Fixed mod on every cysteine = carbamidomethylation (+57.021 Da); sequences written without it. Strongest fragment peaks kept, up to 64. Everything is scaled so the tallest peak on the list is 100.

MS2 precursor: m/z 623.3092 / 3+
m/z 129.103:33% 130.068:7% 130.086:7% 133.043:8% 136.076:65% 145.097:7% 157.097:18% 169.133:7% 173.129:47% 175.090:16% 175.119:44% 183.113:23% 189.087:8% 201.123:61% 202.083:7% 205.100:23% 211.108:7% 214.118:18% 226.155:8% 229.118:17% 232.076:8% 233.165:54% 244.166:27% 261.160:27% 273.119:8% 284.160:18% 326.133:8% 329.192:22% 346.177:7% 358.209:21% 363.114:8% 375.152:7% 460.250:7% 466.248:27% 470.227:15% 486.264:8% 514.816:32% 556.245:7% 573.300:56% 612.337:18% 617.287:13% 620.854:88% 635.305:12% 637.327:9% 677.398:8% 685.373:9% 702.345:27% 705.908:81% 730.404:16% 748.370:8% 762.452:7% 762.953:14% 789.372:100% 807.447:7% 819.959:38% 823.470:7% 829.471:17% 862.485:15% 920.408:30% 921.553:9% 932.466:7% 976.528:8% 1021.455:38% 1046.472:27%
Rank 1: FLTASDLVTMSESQNPK - confident
Modifications: none
Formula: C80H130N20O29S
Theoretical neutral mass: 1866.9033 Da
Precursor mass error: +1.3 ppm
Share of listed intensity explained: 33%
Protein: m7GpppN-mRNA hydrolase NUDT17 (NEMVEDRAFT_v1g129748, A7SSD4)
Ion assignments:
m/z 129.103:33%[y1-H2O] 130.068:7%[n/a] 130.086:7%[y1-NH3] 133.043:8%[n/a] 136.076:65%[n/a] 145.097:7%[n/a] 157.097:18%[n/a] 169.133:7%[n/a] 173.129:47%[n/a] 175.090:16%[n/a] 175.119:44%[n/a] 183.113:23%[n/a] 189.087:8%[n/a] 201.123:61%[n/a] 202.083:7%[n/a] 205.100:23%[n/a] 211.108:7%[n/a] 214.118:18%[n/a] 226.155:8%[y2-H2O] 229.118:17%[n/a] 232.076:8%[n/a] 233.165:54%[a2] 244.166:27%[y2] 261.160:27%[b2] 273.119:8%[n/a] 284.160:18%[n/a] 326.133:8%[n/a] 329.192:22%[n/a] 346.177:7%[n/a] 358.209:21%[y3] 363.114:8%[n/a] 375.152:7%[internal TASD] 460.250:7%[n/a] 466.248:27%[n/a] 470.227:15%[n/a] 486.264:8%[y4] 514.816:32%[n/a] 556.245:7%[n/a] 573.300:56%[y5] 612.337:18%[n/a] 617.287:13%[b6-H2O] 620.854:88%[n/a] 635.305:12%[b6] 637.327:9%[n/a] 677.398:8%[n/a] 685.373:9%[n/a] 702.345:27%[y6] 705.908:81%[n/a] 730.404:16%[n/a] 748.370:8%[n/a] 762.452:7%[n/a] 762.953:14%[n/a] 789.372:100%[y7] 807.447:7%[n/a] 819.959:38%[n/a] 823.470:7%[n/a] 829.471:17%[n/a] 862.485:15%[n/a] 920.408:30%[y8] 921.553:9%[n/a] 932.466:7%[n/a] 976.528:8%[n/a] 1021.455:38%[y9] 1046.472:27%[n/a]

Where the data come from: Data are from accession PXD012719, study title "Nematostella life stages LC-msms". Sample from Nematostella vectensis. The proteins had been digested by trypsin. Acquisition details: instrument Q Exactive, fragmentation HCD.